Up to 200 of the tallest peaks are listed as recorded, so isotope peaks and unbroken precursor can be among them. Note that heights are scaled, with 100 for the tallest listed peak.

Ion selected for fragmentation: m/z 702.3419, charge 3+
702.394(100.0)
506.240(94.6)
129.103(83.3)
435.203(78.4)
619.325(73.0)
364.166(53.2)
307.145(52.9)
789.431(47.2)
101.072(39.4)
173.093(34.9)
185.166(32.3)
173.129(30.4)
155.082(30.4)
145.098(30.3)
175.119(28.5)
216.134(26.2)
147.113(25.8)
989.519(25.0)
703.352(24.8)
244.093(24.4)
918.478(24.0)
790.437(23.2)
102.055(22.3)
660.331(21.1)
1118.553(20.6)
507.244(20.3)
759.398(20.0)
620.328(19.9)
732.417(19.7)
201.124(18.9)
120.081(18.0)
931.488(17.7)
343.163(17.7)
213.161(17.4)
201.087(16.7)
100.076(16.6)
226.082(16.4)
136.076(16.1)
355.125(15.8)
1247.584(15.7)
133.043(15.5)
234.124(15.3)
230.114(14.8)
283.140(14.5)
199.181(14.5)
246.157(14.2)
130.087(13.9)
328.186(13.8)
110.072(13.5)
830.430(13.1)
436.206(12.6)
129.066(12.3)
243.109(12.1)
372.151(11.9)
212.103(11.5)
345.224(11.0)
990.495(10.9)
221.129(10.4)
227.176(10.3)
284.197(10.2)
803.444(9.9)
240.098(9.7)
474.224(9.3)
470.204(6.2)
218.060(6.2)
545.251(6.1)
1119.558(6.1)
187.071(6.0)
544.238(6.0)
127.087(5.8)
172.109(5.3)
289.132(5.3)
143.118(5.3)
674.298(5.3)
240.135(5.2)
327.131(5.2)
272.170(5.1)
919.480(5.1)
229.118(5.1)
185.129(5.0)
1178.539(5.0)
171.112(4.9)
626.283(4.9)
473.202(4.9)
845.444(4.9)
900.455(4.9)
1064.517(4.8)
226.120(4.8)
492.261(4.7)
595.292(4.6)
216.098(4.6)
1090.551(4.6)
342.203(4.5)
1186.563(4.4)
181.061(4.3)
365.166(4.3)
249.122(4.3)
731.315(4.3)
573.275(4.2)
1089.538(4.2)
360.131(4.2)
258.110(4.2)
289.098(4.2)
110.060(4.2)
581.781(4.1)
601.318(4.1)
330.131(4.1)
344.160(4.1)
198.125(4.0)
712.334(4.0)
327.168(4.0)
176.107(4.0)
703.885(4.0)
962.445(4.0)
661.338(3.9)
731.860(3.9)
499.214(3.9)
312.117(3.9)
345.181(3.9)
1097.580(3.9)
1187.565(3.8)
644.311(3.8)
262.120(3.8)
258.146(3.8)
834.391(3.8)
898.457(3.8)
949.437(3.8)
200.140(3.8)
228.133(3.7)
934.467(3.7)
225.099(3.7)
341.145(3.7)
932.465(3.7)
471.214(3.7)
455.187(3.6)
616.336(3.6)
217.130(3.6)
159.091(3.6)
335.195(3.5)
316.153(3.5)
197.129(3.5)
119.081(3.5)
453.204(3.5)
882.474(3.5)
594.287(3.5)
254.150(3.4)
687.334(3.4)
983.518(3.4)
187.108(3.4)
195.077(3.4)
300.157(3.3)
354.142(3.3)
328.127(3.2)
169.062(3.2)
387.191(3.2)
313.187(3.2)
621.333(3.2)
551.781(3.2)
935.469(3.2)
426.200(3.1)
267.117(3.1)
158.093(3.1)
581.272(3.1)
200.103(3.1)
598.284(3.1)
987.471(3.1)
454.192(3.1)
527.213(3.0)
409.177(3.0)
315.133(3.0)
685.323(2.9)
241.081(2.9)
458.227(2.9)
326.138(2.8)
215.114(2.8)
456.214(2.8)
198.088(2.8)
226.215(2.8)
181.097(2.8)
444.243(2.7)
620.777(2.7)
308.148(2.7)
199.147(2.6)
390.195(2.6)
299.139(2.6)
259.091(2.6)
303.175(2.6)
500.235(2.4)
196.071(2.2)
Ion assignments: y5 = 506.240, y1-H2O = 129.103, y4 = 435.203, y6 = 619.325, y3 = 364.166, y2 = 307.145, y8 = 789.431, Q immonium = 101.072, b2 = 173.093, b2-H2O = 155.082, a2 = 145.098, int(SK) = 216.134, y1 = 147.113, y10 = 989.519, int(NE) = 244.093, y9 = 918.478, y8 M+1 = 790.437, E immonium = 102.055, y11 = 1118.553, y5 M+1 = 507.244, y6 M+1 = 620.328, y7 = 732.417, int(EV-CO) = 201.124, int(NEV) = 343.163, int(EA) = 201.087, int(NE-H2O) = 226.082, C(cam) immonium = 133.043, int(TQ) = 230.114, b3-H2O = 283.140, int(LL-CO) = 199.181, y1-NH3 = 130.087, y4 M+1 = 436.206, int(AG) = 129.066, int(QN) = 243.109, int(QNE) = 372.151, int(TQ-H2O) = 212.103, int(LL) = 227.176, int(GLL) = 284.197, int(AEG-H2O) = 240.098, int(SKEE) = 474.224, int(GC(cam)) = 218.060, y11 M+1 = 1119.558, int(EG) = 187.071, b5 = 544.238, y2-H2O = 289.132, int(GL-CO) = 143.118, int(KE-H2O) = 240.135, y9 M+1 = 919.480, int(EV) = 229.118, int(LA) = 185.129, int(GL) = 171.112, b6-NH3 = 626.283, int(TQNE) = 473.202, y9-H2O = 900.455, int(NE-CO) = 216.098, y3 M+1 = 365.166, int(AEG) = 258.110, int(AGC(cam)) = 289.098, int(EEA) = 330.131, int(TQN) = 344.160, int(SK-H2O) = 198.125, b7-H2O = 712.334, y14²⁺ = 731.860, int(KE) = 258.146, int(EVS) = 316.153, b11²⁺ = 594.287, int(VS) = 187.108, int(EGL) = 300.157, int(QNE-H2O) = 354.142, int(EG-H2O) = 169.062, int(KEE) = 387.191, int(LAAG) = 313.187, y6 M+2 = 621.333, int(AAG) = 200.103, b9 = 987.471, b5-NH3 = 527.213, int(EE-H2O) = 241.081, int(KEEA) = 458.227, int(QN-CO) = 215.114, int(EVSK) = 444.243, y2 M+1 = 308.148, int(EE) = 259.091
ID: ATQNEVSKEEAEGLLAAGC(cam)K
Conf.: 99%
Modified residues: carbamidomethylation on C19; Formula: C86H145N25O34S; Taxon: Neurospora crassa; Measured neutral mass: 2104.004 Da

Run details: This one is from Neurospora crassa. Sample details: strain: FGSC 2489; genotype: wild type; medium: Vogel's salts, pre-grown on 2% sucrose; treatment: D-xylose; dose: 2 mM; time: 2 minute. Digestion of the proteins employed trypsin. Measurements were performed with Q Exactive as the instrument.